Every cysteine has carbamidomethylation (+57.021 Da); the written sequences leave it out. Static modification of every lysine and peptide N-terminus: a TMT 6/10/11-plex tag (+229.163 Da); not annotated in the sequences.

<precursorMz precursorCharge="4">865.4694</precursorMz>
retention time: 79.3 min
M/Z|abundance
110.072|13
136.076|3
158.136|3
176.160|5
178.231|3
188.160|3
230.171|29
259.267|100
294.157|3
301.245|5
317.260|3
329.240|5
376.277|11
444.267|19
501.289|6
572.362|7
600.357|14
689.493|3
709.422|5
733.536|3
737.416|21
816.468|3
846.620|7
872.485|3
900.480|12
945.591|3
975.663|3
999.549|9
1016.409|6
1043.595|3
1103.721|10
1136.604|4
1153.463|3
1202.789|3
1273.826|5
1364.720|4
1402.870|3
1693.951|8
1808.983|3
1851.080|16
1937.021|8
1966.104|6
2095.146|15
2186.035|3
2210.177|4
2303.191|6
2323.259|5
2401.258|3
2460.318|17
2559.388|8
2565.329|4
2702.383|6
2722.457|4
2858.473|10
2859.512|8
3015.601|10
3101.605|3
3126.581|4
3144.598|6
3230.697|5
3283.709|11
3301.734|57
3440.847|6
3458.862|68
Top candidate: VDGVHYVHLDEDRYEEAVGAELKK
Estimated probability: 99%
Elemental formula: C146[13C]12H247N36[15N]3O47; Theoretical neutral mass: 3457.8450 Da; Precursor mass error: +1.0 ppm; Share of listed intensity explained: 57%; Bonds covered: 20 of 23; Source protein: Spore coat protein SA (cotSA, P46915); Protein positions: 54-77; Measured neutral mass: 3457.848 Da
Peak labels: 376.277 = y1; 733.536 = y2; 846.620 = y3; 975.663 = y4; 1103.721 = y6; 1202.789 = y7; 1273.826 = y8; 1402.870 = y9; 1851.080 = y12; 1966.104 = y13; 2095.146 = y14; 2210.177 = y15; 2323.259 = y16; 2460.318 = y17; 2559.388 = y18; 2722.457 = y19; 2859.512 = y20; 3015.601 = y22; 329.240 = b1; 444.267 = b2; 501.289 = b3; 600.357 = b4; 737.416 = b5; 900.480 = b6; 999.549 = b7; 1136.604 = b8; 1364.720 = b10; 2186.035 = b16; 301.245 = a1; 572.362 = a4; 709.422 = a5; 872.485 = a6; 3458.862 = precursor; 294.157 = int. GVH; 110.072 = imm. H; 136.076 = imm. Y; 230.171 = whole tag

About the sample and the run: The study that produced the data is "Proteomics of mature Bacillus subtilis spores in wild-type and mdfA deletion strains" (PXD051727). The origin of the sample is Bacillus subtilis PY79. The sample: strain: PY79; material: mature spores; extract: high pH reversed-phase peptide fraction; fraction: 3. The protease used was trypsin. The instrument was Orbitrap Fusion.